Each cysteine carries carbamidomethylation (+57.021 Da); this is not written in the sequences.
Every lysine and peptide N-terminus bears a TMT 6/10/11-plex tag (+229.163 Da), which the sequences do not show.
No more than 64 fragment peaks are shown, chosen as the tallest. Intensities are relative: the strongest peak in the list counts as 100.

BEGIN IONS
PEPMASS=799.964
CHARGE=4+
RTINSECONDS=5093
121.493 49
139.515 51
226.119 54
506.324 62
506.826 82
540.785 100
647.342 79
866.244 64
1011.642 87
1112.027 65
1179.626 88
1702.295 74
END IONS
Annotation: 226.12 int PQ, 506.32 y7++, 540.79 b8++, 647.34 b10++, 1011.64 y7, 1179.63 b9
Interpretation: QAHELSNAVNQSLLAAPLVPPQLTVK (prob. 0.60)

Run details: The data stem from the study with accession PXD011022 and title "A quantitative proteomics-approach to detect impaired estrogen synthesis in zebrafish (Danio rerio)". Derived from Danio rerio. Recorded for this sample: material: testis; time: 21 days exposure. The peptides come from proteins digested with trypsin. Source instrument: Q Exactive.